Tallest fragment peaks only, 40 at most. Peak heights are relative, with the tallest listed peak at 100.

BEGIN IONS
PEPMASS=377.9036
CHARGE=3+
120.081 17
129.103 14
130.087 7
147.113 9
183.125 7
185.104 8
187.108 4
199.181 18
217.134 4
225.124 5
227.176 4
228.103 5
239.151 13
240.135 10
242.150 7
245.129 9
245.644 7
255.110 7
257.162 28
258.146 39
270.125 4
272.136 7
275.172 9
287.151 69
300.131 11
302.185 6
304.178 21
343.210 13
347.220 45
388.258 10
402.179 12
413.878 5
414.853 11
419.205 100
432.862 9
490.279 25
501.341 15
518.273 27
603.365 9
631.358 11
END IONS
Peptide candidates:
1. FRDVILIQK: near certain, 99%
Mods: none
Chemical formula: C53H90N14O13
Monoisotopic mass: 1130.6812 Da
Bond coverage: 7 of 8
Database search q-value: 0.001
Protein: Uncharacterized protein (MGAL_10B064201, A0A8B6GK39)
Position in protein: 380-388
Taxon: Mytilus galloprovincialis
Order taken from the database: F1-R2
Ions assigned:
120.081 imm. F
129.103 y1-H2O+
130.087 y1-NH3+
147.113 y1+
199.181 int(IL-CO)
227.176 int(IL)
242.150 int(IQ)
257.162 y2-H2O+
258.146 y2-NH3+
272.136 int(RD)
275.172 y2+
287.151 b2-NH3+
304.178 b2+
388.258 y3+
402.179 b3-NH3+
419.205 b3+
490.279 a4+
501.341 y4+
518.273 b4+
603.365 a5+
631.358 b5+

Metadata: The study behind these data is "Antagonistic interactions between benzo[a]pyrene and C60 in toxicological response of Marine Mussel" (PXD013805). Source species: Mytilus galloprovincialis. Digestive gland homogenised in RIPA buffer; 100 µg protein digested by FASP with trypsin, STAGE-tip cleanup; nano RSLC separation, positive ESI on Orbitrap Velos Pro, data-dependent top-10 CID, label-free. Recorded for this sample: material: digestive gland. For digestion, trypsin was used. Acquired on LTQ Orbitrap Velos.